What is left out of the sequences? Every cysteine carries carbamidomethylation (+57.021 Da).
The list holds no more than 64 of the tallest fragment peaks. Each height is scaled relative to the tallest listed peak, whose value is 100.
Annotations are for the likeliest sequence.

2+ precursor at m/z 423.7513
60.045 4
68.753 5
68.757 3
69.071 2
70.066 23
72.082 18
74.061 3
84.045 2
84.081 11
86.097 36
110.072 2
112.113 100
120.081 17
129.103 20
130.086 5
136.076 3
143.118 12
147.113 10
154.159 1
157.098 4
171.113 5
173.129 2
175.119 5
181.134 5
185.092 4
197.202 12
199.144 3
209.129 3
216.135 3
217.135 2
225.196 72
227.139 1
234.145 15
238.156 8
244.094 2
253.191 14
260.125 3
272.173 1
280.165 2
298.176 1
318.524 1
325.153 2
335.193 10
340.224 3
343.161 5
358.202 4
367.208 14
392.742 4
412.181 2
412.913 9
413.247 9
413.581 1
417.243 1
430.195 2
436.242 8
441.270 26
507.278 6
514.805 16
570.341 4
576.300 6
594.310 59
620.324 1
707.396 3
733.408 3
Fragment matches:
112.113 a1
225.196 a2
594.310 y6
86.097 imm. L/I
129.103 y1-18
234.145 y2
253.191 b2
84.081 imm. K-17
147.113 y1
335.193 y3
436.242 y4
507.278 y5
576.300 y6-18
130.086 y1-17
60.045 imm. S
216.135 y2-18
707.396 y7
340.224 b3
74.061 imm. T
260.125 int SAT
Best hit: [Delta:H(2)C(2)]-ILSATTSK
Probability: 0.80
Observed mass: 845.488 Da

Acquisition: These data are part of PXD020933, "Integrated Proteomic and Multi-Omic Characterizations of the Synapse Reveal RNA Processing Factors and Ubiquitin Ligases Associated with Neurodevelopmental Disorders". The study covers Homo sapiens and Mus musculus. Sample details: strain: hiPSC-derived induced neurons; material: induced neurons; time: 3 weeks; extract: postsynaptic density fraction. The sample was digested using trypsin. Mass spectrometer: Q Exactive. Fragmentation method: HCD.